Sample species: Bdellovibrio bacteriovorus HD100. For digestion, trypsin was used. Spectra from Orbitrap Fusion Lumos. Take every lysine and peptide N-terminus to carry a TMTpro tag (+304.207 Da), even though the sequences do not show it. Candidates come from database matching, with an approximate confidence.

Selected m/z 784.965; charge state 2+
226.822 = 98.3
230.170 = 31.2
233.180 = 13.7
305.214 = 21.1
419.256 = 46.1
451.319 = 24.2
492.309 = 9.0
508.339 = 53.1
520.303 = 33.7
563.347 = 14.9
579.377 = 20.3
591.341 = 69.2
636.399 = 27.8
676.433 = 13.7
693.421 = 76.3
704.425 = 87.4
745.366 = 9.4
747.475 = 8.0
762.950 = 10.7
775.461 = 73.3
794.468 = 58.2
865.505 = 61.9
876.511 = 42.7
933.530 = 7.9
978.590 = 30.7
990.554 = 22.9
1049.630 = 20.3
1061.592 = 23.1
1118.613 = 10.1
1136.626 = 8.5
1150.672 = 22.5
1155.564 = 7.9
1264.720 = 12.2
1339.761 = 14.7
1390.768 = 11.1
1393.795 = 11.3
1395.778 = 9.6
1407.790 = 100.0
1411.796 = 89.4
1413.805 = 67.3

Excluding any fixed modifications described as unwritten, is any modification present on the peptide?
No reportable modification.

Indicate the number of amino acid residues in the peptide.
Length: 11 residues.

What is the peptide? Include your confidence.
- NTALATGGAGK (prob. 99%)

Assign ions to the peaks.
451.319 y1, 508.339 y2, 579.377 y3, 636.399 y4, 693.421 y5, 794.468 y6, 865.505 y7, 978.590 y8, 1049.630 y9, 1150.672 y10, 419.256 b1, 520.303 b2, 591.341 b3, 704.425 b4, 775.461 b5, 876.511 b6, 933.530 b7, 990.554 b8, 1061.592 b9, 1118.613 b10, 492.309 a2, 563.347 a3, 676.433 a4, 305.214 intact tag

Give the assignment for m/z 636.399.
The annotation at m/z 636.399 is y4, which stands for the last 4 residues (GAGK), charge 1+.

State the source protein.
L-aspartate oxidase (nadB, Q6MIM7), residues 199 to 209.

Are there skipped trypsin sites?
No missed sites.

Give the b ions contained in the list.
b1, b2, b3, b4, b5, b6, b7, b8, b9 and b10.